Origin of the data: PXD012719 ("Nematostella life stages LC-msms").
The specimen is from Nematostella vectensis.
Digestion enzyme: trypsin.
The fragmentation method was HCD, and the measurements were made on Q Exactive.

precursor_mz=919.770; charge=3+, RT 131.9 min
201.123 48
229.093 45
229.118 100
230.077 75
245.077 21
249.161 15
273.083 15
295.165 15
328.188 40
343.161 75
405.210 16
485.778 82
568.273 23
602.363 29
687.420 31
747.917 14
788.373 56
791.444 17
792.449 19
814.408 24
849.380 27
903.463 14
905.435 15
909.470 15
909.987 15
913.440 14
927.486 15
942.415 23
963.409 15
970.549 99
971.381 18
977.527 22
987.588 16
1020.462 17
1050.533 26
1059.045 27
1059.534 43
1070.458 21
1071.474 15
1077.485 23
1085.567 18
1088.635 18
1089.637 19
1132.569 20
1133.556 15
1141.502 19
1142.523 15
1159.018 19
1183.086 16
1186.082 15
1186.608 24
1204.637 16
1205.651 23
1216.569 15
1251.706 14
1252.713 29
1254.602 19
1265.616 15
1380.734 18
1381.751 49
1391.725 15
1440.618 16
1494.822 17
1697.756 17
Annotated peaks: a(2) = 201.123 | b(2) = 229.118 | b(3) = 328.188 | y(5) = 602.363 | y(14)^2 = 849.380 | y(7) = 903.463 | y(15)^2 = 942.415 | y(17)^2 = 1020.462 | y(8) = 1050.533 | y(18)^2 = 1077.485 | y(19)^2 = 1159.018 | y(11) = 1440.618 | y(14) = 1697.756
Candidates, best first:
  VEVLYNGVWGTVC(cam)DDFWDIRDAK (0.99)
Mods: carbamidomethylation on C13
Elemental formula: C125H181N31O38S
Explained intensity: 23%
Organism: Nematostella vectensis